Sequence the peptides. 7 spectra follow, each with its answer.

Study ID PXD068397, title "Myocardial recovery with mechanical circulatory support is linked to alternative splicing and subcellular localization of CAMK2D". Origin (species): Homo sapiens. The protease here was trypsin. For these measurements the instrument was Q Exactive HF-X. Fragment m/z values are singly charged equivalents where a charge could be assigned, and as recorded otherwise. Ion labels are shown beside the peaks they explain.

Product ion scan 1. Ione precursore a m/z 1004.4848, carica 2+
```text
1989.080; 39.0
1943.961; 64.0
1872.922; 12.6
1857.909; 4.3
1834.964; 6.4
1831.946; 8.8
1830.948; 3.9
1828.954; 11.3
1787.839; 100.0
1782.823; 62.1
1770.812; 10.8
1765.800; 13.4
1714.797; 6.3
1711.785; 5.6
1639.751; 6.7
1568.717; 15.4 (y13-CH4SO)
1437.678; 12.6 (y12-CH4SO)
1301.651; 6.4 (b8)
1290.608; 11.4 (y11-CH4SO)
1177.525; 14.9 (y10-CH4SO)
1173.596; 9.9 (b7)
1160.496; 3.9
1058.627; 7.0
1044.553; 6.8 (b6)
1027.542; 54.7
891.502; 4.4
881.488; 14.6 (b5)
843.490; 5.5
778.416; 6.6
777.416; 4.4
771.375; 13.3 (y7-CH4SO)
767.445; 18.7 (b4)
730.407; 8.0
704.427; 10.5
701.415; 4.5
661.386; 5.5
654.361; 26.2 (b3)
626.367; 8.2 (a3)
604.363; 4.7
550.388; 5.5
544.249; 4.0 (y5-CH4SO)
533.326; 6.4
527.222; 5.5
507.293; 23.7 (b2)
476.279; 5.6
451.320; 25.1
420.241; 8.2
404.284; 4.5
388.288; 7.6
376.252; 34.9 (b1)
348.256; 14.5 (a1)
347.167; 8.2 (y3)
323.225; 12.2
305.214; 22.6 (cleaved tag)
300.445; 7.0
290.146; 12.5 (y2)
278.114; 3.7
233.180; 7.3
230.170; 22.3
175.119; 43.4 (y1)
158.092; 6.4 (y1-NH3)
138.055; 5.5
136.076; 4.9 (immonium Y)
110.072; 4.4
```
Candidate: [TMTpro]-AMFINYEQVNM[Oxidation]GDR (high, 99%)

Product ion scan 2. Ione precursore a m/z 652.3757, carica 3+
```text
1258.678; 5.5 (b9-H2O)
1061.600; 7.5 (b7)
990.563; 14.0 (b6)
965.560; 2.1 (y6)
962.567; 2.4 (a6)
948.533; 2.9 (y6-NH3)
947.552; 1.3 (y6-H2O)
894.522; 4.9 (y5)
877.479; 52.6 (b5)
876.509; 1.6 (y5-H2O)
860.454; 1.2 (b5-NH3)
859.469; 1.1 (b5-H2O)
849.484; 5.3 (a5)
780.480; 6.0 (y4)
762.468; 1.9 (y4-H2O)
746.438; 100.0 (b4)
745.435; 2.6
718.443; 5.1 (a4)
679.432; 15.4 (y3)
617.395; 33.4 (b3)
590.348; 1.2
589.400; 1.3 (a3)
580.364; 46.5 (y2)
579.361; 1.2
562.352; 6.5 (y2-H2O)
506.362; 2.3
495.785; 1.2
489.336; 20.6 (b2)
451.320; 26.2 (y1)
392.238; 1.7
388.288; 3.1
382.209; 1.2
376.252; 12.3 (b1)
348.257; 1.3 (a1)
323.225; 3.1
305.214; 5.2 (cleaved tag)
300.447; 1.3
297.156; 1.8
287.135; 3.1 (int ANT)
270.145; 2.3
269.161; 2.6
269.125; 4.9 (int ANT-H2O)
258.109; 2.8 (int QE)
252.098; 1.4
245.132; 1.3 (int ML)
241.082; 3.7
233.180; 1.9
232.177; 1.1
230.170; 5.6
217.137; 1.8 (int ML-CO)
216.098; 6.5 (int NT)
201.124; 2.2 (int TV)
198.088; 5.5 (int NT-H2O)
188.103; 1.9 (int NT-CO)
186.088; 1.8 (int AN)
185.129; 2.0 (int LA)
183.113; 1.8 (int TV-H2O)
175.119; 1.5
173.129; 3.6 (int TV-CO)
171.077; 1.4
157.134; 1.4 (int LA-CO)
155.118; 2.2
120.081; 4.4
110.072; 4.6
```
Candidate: [TMTpro]-ALQEMLANTVEK[TMTpro] (high, 99%)

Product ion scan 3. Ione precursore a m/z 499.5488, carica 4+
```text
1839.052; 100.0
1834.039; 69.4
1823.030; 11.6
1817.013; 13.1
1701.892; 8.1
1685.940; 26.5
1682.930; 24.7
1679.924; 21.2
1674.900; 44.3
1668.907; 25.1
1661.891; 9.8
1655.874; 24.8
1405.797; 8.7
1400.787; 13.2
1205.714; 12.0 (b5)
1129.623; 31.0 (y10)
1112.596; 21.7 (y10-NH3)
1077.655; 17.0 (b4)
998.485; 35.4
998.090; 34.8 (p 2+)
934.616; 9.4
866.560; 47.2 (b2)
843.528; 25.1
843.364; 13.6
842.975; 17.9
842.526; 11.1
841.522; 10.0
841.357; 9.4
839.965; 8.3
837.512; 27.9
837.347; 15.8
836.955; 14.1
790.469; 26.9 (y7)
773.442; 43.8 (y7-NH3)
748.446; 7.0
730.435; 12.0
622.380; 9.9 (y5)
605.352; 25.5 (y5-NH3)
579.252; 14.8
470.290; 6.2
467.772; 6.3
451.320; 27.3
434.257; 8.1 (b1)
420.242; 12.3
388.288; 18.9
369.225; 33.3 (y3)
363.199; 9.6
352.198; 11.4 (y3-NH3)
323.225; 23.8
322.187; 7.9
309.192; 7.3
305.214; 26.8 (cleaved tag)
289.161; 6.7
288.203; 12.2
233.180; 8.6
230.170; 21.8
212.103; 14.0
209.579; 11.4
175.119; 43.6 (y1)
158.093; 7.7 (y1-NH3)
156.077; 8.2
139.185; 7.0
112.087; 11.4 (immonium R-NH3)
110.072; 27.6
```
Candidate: [TMTpro]-EK[TMTpro]PNQPAPRPPR (high, 99%)

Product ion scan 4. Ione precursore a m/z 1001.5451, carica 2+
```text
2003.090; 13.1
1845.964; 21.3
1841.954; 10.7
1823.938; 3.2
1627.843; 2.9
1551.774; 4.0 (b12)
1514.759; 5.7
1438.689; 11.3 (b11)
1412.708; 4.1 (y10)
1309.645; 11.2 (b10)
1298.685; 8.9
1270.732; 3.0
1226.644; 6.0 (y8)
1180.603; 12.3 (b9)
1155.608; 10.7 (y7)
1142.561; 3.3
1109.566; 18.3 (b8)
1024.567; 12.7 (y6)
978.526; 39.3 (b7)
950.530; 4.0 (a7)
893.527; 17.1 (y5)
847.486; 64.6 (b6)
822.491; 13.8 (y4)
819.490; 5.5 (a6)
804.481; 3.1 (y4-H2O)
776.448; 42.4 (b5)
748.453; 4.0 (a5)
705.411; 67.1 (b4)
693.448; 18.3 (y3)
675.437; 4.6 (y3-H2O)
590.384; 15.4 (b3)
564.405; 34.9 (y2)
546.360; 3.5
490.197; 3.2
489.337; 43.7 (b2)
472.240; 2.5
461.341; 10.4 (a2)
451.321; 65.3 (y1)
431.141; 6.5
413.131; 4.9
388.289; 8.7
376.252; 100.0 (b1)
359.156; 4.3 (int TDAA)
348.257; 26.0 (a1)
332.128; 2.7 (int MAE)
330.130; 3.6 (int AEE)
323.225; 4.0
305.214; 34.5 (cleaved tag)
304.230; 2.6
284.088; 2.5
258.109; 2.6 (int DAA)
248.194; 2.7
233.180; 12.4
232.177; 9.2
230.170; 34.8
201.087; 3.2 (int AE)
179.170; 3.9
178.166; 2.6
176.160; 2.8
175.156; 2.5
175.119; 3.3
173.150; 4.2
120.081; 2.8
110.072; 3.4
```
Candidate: [TMTpro]-AITDAAMMAEELK[TMTpro] (high, 99%)

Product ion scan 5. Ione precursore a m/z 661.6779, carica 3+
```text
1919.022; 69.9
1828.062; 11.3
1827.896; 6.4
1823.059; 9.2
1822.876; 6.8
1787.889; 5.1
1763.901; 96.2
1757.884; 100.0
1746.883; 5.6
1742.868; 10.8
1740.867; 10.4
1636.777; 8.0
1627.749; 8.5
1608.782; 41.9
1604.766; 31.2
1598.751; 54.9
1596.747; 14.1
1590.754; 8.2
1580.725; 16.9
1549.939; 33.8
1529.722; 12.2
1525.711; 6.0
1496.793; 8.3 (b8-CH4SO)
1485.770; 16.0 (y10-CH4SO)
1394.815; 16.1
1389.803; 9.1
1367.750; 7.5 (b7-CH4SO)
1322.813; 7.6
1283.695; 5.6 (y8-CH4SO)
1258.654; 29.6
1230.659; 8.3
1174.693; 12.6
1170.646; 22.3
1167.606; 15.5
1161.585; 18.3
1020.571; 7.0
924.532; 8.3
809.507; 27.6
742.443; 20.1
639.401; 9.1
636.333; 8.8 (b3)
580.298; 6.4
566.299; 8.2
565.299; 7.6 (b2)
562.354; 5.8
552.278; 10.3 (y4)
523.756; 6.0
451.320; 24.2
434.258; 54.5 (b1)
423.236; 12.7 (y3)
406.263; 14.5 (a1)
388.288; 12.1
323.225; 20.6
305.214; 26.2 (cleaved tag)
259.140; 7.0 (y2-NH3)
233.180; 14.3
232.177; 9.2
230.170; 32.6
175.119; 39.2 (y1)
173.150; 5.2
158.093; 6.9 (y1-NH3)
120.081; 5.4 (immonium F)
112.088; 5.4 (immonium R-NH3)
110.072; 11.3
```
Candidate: [TMTpro]-EMASM[Oxidation]K[TMTpro]EEFTR (fairly high, 90%)

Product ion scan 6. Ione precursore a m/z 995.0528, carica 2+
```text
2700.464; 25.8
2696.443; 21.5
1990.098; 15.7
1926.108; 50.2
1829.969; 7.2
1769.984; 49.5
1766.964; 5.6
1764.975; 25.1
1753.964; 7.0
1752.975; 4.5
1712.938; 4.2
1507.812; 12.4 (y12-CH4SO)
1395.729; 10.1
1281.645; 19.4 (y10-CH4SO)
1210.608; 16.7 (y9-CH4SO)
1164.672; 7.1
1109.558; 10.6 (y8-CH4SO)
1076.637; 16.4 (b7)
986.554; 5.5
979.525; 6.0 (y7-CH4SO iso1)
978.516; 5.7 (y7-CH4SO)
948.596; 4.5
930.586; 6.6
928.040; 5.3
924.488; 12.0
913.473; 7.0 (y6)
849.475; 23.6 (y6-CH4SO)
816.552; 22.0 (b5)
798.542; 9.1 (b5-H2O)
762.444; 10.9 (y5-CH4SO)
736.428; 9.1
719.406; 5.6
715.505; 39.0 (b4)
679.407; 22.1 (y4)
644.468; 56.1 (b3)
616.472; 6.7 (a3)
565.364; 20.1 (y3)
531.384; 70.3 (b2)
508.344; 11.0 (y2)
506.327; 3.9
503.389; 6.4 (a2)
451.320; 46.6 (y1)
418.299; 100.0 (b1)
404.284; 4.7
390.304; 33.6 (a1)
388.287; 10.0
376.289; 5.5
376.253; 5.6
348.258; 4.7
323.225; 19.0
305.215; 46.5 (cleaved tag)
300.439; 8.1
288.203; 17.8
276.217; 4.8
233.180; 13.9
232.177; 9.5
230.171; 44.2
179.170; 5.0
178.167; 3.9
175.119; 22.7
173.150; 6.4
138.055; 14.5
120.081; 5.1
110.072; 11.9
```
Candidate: [TMTpro]-LLLATMESM[Oxidation]NGGK[TMTpro] (high, 99%)

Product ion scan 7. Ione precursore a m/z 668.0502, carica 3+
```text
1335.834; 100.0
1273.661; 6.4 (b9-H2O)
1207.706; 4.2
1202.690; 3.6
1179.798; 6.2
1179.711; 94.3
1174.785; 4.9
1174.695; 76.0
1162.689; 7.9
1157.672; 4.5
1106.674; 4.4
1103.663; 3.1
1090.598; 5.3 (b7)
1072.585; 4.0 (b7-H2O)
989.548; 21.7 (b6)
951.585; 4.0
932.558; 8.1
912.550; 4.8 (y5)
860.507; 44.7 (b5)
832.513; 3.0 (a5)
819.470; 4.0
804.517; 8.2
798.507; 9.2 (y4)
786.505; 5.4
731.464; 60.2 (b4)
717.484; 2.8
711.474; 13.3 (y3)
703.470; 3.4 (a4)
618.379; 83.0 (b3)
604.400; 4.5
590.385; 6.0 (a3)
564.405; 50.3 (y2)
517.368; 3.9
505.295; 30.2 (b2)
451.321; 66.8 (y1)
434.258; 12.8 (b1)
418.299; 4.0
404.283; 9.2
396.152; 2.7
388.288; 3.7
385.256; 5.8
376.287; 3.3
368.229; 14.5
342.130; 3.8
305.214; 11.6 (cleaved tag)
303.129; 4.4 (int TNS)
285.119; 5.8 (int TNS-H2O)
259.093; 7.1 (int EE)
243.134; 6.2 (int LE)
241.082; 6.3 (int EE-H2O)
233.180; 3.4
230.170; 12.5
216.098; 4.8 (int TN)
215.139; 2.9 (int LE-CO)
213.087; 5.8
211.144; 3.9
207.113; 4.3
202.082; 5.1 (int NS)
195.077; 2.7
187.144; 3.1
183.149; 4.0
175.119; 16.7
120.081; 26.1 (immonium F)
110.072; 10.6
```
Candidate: [TMTpro]-EALLEETNSFLK[TMTpro] (high, 99%)